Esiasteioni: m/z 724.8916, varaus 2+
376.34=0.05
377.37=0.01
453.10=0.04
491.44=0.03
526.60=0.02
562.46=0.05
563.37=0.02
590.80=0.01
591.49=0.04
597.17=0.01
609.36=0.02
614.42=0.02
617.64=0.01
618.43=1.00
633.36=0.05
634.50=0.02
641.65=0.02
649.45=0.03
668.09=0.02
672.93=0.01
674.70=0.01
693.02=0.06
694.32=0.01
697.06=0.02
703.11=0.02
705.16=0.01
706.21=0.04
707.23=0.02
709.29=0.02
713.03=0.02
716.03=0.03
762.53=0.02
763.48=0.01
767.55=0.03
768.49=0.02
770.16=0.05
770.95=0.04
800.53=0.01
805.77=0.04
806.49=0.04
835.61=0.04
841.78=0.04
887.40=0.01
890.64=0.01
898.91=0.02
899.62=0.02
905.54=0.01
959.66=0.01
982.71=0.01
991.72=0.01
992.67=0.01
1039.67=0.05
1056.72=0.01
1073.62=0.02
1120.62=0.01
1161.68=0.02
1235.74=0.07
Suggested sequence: NVPVGFGESWK[TMT6plex] (prob. 99%)
Modifications: a TMT 6/10/11-plex tag on K11
Chemical formula: C65[13C]4H102N15[15N]O18
Precursor mass error: +1.7 ppm
Bond coverage: 6 of 10
From protein: Uracil-DNA glycosylase (UNG, P13051)
Residues: 89-99
Protein's organism: Homo sapiens
Stretches of unproven order: N1-V2, P3-V4, G5-F6, G7-E8
Ion assignments:
y9 2+: 618.43
y9: 1235.74
y1: 376.34
y2: 562.46
y7: 1039.67
y5: 835.61
y3: 649.45
parent-H2O 2+: 716.03
b10: 1073.62
b6: 614.42
y2 iso1: 563.37
y1 iso1: 377.37

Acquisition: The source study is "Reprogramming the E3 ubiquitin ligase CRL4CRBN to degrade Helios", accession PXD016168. Species sampled: Homo sapiens. Sample details: run type: fraction series; strain: Jurkat; material: cells; health: T-cell acute lymphoblastic leukemia cell line; time: 4 hours; tmt channels: vehicle (DMSO) x3, ALV1 1 µM, ALV2 1 µM; fraction: 20. Digested with trypsin. Setup: Orbitrap Fusion Lumos, CID. Fragment masses are of low resolution, good to about 0.5 m/z.